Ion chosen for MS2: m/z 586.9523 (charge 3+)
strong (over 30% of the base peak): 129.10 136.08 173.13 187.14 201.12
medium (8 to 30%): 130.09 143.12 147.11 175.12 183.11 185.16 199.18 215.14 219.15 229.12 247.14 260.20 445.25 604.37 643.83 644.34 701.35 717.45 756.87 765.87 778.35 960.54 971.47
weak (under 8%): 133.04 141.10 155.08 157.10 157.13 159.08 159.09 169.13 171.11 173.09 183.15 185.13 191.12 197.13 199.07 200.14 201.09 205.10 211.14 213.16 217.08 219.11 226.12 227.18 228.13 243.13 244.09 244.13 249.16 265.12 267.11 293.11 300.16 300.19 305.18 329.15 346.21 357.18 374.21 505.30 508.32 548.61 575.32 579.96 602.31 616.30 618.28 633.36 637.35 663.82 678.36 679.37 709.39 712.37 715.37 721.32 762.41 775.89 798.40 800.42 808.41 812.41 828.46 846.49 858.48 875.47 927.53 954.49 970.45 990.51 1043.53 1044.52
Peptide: DLEDDKDKYETFLK - secure, 99%
Mods: none
Molecular formula: C78H119N17O29
Calculated mass: 1757.8360 Da
Mass error: -0.5 ppm
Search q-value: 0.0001
Protein match: Heat shock protein 90 (GL50803_0098054, A0A644F9H9)
Residues: 405-418
Measured neutral mass: 1757.835 Da
Residues whose order the peaks leave open: D5-K6, D7-K8, T11-F12
Annotation:
| m/z | ion |
|---|---|
| 129.10 | y1-H2O |
| 130.09 | y1-NH3 |
| 136.08 | immonium Y |
| 147.11 | y1 |
| 201.12 | a2 |
| 229.12 | b2 |
| 260.20 | y2 |
| 508.32 | y4 |
| 548.61 | y13(3+) |
| 637.35 | y5 |
| 643.83 | y10(2+) |
| 701.35 | y11(2+) |
| 756.87 | y12-H2O(2+) |
| 765.87 | y12(2+) |
| 800.42 | y6 |
| 1043.53 | y8 |

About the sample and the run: Organism(s): Giardia lamblia ATCC 50803. The sample: material: trophozoite cells; medium: TYI-S-33; strain: WB-C6; genotype: parental, metronidazole sensitive. The proteins were cleaved with trypsin. Which instrument and fragmentation? Q Exactive Plus and HCD.